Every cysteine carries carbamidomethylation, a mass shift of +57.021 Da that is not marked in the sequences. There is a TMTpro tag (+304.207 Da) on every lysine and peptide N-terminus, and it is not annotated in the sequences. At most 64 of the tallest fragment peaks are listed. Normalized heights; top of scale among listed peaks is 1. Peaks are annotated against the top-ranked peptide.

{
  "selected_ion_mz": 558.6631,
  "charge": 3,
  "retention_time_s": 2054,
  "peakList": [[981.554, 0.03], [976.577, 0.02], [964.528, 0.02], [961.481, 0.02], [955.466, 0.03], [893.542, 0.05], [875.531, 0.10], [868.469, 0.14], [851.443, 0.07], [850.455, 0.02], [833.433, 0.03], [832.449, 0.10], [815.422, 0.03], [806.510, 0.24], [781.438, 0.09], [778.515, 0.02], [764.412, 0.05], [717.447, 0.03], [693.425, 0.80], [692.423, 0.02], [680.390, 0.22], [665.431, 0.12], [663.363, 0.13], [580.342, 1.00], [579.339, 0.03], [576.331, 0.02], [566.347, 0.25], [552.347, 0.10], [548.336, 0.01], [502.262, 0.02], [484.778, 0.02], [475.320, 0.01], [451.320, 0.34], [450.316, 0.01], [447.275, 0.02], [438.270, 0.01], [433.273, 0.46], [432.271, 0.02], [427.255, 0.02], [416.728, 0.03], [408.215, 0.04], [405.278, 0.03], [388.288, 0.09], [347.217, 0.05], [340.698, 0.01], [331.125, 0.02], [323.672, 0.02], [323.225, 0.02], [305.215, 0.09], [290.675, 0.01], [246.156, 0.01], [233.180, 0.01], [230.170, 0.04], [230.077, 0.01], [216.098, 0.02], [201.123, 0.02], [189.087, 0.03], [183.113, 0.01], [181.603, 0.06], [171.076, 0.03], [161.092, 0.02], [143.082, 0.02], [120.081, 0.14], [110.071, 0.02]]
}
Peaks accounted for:
| m/z | ion |
|---|---|
| 451.320 | y1 |
| 566.347 | y2 |
| 680.390 | y3 |
| 340.698 | y3 2+ |
| 781.438 | y4 |
| 868.469 | y5 |
| 981.554 | y6 |
| 433.273 | b1 |
| 580.342 | b2 |
| 693.425 | b3 |
| 806.510 | b4 |
| 893.542 | b5 |
| 548.336 | y2-H2O |
| 663.363 | y3-NH3 |
| 764.412 | y4-NH3 |
| 850.455 | y5-H2O |
| 851.443 | y5-NH3 |
| 964.528 | y6-NH3 |
| 875.531 | b5-H2O |
| 976.577 | b6-H2O |
| 405.278 | a1 |
| 552.347 | a2 |
| 665.431 | a3 |
| 778.515 | a4 |
| 161.092 | internal ST-CO |
| 171.076 | internal ST-H2O |
| 183.113 | internal LS-H2O |
| 189.087 | internal ST |
| 201.123 | internal LS |
| 216.098 | internal TN |
| 230.077 | internal ND |
| 331.125 | internal TND |
| 120.081 | imm(F) |
| 305.215 | cleaved tag |
Interpretation: QFLLSTNDK (very high, 99%)
Modified residues: only the fixed ones | Formula: C63[13C]14H126N14[15N]4O22 | Precursor error: +1.8 ppm | Taxon: Mus musculus | Precursor neutral mass: 1672.967 Da | Residues whose order the peaks leave open: none

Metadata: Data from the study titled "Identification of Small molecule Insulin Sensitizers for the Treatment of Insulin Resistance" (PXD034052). The specimen is from Mus musculus. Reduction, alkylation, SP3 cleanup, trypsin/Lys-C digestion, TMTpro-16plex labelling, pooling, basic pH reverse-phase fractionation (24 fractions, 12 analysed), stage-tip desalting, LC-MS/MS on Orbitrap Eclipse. Sample details: multiplex: pooled TMTpro-16plex channels of mixed experimental conditions. The sample was digested using trypsin. The peptide ions were fragmented by HCD; the mass spectrometer was Orbitrap Eclipse.